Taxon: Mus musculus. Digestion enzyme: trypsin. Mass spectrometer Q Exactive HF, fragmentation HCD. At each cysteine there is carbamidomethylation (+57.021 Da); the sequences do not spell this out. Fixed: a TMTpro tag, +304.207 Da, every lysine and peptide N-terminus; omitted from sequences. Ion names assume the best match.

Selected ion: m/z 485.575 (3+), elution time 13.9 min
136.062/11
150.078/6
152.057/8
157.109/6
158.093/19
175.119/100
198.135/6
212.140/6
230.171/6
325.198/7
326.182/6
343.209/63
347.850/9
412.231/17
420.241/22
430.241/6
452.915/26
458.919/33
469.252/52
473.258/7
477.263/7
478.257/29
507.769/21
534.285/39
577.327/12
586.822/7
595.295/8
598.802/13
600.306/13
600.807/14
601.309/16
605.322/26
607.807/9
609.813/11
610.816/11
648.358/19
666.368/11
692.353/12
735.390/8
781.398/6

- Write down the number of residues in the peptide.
  11 residues long.

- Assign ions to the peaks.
  175.119 [y1], 343.209 [y3], 420.241 [b1], 477.263 [b2], 534.285 [b3], 605.322 [b4], 692.353 [b5], 473.258 [b7²⁺], 157.109 [y1-H2O], 158.093 [y1-NH3], 325.198 [y3-H2O], 326.182 [y3-NH3], 412.231 [y4-H3PO4], 469.252 [y10-H3PO4²⁺], 507.769 [b8-H3PO4²⁺], 577.327 [a4], 452.915 [p-H3PO4³⁺]

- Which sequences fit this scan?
  DGGASPRS[+79.9663]PAR (90%); else DGGAS[+79.9663]PRSPAR (10%)
The site of the modification is ambiguous.

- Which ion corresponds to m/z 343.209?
  m/z 343.209 is assigned as y3, that is, the last 3 residues (PAR), charge 1+.

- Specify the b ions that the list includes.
  b1, b2, b3, b4, b5 and b7.

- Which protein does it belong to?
  Histone RNA hairpin-binding protein (Slbp, P97440), residues 16 to 26.